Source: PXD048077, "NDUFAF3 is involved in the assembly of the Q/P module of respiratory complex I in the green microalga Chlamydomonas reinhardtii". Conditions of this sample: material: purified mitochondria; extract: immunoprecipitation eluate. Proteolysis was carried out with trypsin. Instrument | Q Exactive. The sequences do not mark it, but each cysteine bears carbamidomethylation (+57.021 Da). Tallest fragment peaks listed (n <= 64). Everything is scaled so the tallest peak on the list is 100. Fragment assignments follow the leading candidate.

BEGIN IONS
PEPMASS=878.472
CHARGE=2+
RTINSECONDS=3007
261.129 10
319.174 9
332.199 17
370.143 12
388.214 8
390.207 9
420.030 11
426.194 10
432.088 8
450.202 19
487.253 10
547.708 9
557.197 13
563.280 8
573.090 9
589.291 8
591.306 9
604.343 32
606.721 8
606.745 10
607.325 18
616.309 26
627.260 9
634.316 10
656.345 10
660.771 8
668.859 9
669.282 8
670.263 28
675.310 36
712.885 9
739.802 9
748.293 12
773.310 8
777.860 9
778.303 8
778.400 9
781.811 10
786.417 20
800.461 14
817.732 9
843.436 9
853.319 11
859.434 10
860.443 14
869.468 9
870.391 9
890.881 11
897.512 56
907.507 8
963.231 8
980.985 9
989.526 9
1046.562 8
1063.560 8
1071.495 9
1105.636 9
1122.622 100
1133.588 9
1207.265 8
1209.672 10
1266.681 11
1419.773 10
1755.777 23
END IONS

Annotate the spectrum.
y3 +SGR 319.174
y4 +A 390.207
y6 +TL 604.343
y8 +PV 800.461
y9 +P 897.512
y11 +PQ 1122.622
y12 +S 1209.672
y13 +G 1266.681
y15++ +AS 712.885
y16++ +F 786.417
b3 +AIF 332.199
b7 634.316
b9 +PQ 859.434
y14-NH3++ 668.859
b7-H2O 616.309
b15-H2O 1419.773
parent-H2O++ 869.468

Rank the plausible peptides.
AIFASGSPQPPVTLASGR - 0.99

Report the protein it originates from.
Malic enzyme (CHLRE_06g268750v5, A0A2K3DN65), residues 498 to 515.

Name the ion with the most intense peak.
m/z 1122.622 = y11; the last 11 residues (PQPPVTLASGR), charge 1+.

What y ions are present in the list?
y3, y4, y6, y8, y9, y11, y12, y13, y15 and y16.